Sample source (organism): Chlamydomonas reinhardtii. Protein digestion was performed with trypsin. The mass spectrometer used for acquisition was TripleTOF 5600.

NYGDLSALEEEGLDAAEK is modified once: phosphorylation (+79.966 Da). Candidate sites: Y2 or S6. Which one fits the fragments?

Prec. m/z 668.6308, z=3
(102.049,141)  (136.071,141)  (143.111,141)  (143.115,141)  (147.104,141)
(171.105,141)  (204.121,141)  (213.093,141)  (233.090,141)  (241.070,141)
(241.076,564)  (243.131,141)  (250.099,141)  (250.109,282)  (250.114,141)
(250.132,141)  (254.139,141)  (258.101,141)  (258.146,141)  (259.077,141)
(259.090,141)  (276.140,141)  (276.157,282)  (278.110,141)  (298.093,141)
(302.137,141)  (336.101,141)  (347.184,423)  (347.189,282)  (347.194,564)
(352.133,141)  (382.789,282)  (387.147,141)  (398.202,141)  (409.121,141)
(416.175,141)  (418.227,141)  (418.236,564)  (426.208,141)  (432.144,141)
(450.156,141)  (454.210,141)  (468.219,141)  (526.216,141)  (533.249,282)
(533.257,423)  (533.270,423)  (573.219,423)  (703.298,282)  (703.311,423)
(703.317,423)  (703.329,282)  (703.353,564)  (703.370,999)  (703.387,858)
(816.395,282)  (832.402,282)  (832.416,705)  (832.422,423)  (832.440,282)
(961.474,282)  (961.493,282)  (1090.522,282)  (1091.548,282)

S6 accounts for b2 at 278.110 and b4 at 450.156, which Y2 cannot do. The modified site is S6, giving NYGDLS(+79.97)ALEEEGLDAAEK.

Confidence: 0.99
Assignments:
mz,ion
276.157,y2
347.194,y3
418.227,y4
533.257,y5
703.370,y7
832.402,y8
278.110,b2
450.156,b4
258.146,y2-H2O
432.144,b4-H2O
703.298,b7-H3PO4
816.395,b8-H3PO4
250.114,a2
387.147,internal DAAE